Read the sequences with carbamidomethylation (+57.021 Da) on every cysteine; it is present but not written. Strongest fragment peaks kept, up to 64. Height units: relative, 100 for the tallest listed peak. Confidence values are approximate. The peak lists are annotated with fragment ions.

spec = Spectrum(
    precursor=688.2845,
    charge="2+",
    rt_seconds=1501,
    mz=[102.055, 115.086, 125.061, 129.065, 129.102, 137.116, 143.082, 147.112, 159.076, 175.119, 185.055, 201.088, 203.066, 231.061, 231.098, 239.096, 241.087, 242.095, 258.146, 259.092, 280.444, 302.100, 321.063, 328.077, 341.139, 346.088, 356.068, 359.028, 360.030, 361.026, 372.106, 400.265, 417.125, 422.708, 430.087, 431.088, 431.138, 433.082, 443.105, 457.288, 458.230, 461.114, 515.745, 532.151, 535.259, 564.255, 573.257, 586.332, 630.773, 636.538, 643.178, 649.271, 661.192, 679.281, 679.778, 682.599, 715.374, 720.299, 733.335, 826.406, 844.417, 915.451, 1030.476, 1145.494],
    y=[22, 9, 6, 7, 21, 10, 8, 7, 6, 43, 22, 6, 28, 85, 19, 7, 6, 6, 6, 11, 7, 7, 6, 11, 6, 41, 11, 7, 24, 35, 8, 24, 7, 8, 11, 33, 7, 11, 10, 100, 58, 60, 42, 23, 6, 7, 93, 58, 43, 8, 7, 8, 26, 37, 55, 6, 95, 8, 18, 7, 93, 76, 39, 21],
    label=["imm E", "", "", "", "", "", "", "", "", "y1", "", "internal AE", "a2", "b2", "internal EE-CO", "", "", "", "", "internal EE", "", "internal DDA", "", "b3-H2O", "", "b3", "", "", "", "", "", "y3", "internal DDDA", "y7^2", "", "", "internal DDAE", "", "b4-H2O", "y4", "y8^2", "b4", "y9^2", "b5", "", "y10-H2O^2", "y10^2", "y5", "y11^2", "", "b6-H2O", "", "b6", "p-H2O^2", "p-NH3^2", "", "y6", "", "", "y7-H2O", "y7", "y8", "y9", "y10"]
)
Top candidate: DDDDAEEEGPKR
Probability: 99%
Competing matches: none found
Calculated mass: 1374.5535 Da | Error: +0.7 ppm | Intensity explained: 79% | Bond coverage: 10 of 11 | From protein: Ribosome quality control complex subunit TCF25 (TCF25, Q9BQ70) | Organism: Homo sapiens | Stretches of unproven order: P10-K11

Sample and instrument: The sample was sourced from Homo sapiens. Proteins were cut into peptides with trypsin. Fragmentation by HCD.